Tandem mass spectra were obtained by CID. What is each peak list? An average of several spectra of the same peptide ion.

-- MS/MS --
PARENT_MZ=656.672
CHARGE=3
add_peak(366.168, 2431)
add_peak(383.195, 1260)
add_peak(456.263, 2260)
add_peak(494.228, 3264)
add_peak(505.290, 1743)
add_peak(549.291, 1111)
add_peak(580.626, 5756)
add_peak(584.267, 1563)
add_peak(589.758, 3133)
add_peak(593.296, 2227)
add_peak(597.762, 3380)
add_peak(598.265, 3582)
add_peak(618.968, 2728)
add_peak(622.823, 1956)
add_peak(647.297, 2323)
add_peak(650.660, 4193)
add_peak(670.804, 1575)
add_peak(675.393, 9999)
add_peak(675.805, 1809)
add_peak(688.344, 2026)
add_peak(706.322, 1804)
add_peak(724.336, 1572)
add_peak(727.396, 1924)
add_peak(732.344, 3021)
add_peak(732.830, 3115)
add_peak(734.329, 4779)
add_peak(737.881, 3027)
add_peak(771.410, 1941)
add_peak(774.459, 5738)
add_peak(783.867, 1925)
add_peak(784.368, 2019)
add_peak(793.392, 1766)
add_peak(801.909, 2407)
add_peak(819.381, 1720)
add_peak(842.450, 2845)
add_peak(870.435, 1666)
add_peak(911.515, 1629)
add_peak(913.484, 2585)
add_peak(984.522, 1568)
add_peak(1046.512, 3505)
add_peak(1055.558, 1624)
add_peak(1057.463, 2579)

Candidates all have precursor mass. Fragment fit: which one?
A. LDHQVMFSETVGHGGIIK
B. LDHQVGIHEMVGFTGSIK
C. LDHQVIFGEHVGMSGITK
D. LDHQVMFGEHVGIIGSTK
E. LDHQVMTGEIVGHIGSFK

LDHQVMFGEHVGIIGSTK, option D.

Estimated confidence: almost certain
Matched peaks: 366.17 = b3, 456.26 = y9²⁺, 494.23 = b4, 505.29 = y5, 549.29 = y11²⁺, 580.63 = y16³⁺, 593.30 = b5, 597.76 = b10²⁺, 598.27 = b10²⁺+i, 618.97 = y17³⁺, 622.82 = y12²⁺, 647.30 = b11²⁺, 650.66 = precursor-H2O³⁺, 675.39 = y7, 675.81 = b12²⁺, 688.34 = y13²⁺, 706.32 = b6-H2O, 724.34 = b6, 732.34 = b13²⁺, 737.88 = y14²⁺, 774.46 = y8, 793.39 = y15-NH3²⁺, 801.91 = y15²⁺, 870.44 = y16²⁺, 911.52 = y9, 1057.46 = b9